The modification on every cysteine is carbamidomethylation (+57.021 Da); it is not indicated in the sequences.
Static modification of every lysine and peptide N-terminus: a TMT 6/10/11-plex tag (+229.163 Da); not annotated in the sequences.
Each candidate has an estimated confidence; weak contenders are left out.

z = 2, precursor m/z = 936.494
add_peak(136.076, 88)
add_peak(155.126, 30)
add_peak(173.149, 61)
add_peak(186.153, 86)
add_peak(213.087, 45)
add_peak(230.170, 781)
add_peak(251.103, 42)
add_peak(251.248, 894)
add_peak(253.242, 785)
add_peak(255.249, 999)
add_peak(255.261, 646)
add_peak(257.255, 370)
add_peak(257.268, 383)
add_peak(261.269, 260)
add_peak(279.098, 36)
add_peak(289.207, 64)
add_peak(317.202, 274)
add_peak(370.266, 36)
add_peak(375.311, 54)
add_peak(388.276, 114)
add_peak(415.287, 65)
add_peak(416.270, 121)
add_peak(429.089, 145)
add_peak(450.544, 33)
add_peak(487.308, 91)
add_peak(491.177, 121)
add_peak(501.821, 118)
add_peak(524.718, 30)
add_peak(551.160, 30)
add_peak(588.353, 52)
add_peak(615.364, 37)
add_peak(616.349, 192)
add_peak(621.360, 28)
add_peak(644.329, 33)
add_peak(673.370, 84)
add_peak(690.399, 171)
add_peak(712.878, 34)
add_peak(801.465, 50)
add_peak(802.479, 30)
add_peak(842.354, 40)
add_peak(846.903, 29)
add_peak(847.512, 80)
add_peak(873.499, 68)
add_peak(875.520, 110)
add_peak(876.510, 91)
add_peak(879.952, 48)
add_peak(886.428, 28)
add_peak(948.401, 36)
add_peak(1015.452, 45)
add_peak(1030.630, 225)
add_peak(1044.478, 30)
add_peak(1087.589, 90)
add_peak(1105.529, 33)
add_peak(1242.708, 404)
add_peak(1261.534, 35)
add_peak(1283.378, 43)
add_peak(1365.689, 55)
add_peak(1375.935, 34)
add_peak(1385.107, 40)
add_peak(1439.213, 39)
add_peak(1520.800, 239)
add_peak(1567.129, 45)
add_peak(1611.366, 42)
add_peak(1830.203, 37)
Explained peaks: [(230.170, "cleaved tag"), (1242.708, "b8"), (317.202, "b1"), (1520.800, "b10"), (1030.630, "b6"), (616.349, "b4"), (491.177, "int. PDYD"), (416.270, "b2"), (388.276, "a2"), (487.308, "b3"), (136.076, "imm(Y)"), (673.370, "b5"), (289.207, "a1"), (588.353, "a4"), (842.354, "y7"), (615.364, "int. AEGK")]
Best match: SVAEGKPDYDYGL
Confidence: 99%
Runners-up: none found
Calculated monoisotopic mass: 1870.9718 Da; Explained intensity: 31%; Bonds covered: 8 of 12; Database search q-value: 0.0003

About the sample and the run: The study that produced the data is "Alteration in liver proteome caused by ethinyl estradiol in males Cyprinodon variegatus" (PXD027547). The sample derives from Cyprinodon variegatus. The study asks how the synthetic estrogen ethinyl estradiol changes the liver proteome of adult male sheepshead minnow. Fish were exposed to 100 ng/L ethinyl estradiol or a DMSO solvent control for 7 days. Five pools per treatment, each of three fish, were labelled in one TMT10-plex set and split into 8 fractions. Experimental condition: run type: fraction series; material: liver; sex: male; TMT mix: 5 ethinyl estradiol 100 ng/L pools and 5 solvent control (DMSO) pools; time: 7 days exposure. The protease used was trypsin. Note that the instrument was LTQ Orbitrap Elite.